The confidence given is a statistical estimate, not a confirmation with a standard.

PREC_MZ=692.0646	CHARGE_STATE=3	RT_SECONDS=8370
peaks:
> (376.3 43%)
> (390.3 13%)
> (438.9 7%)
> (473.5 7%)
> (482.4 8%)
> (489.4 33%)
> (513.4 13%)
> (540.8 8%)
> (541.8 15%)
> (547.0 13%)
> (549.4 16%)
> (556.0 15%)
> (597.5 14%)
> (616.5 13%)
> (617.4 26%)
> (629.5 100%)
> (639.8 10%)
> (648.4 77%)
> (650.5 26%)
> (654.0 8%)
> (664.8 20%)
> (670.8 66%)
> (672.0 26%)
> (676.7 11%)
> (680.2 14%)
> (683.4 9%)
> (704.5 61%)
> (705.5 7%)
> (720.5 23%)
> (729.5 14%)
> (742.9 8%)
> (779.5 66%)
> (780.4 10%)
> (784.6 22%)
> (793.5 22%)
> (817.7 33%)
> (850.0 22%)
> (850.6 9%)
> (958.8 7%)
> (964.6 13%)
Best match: [TMT6plex]-IAVHEPSFM[Oxidation]ISQLK[TMT6plex]
Certainty: near certain, 99%
Calculated monoisotopic mass: 2073.1698 Da; Precursor error: +1.0 ppm; Explained intensity: 73%; Bond coverage: 11 of 13; Protein's organism: Homo sapiens
Fragment annotation:
y1 376.3
y2 489.4
y3 617.4
y4 704.5
y5 817.7
y6 964.6
y9(2+) 648.4
b3 513.4
b4 650.5
b5 779.5
b5(2+) 390.3
b6(2+) 438.9
b7(2+) 482.4
b8(2+) 556.0
b9(2+) 629.5
b11(2+) 729.5
b12(2+) 793.5
b13(2+) 850.0
b7-H2O(2+) 473.5
b8-H2O(2+) 547.0
b11-H2O(2+) 720.5
b12-H2O(2+) 784.6
y4 iso1 705.5
b5 iso1 780.4

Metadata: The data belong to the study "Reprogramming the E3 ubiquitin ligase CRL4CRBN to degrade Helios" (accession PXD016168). The sample was obtained from Homo sapiens. Conditions of this sample: run type: fraction series; strain: Jurkat; material: cells; health: T-cell acute lymphoblastic leukemia cell line; time: 4 hours; tmt channels: vehicle (DMSO) x3, ALV1 1 µM, ALV2 1 µM; fraction: 24. Proteins were proteolysed with trypsin. How were the spectra acquired? On Orbitrap Fusion Lumos, using CID. Low-resolution MS/MS; allow 0.5 m/z on fragment masses.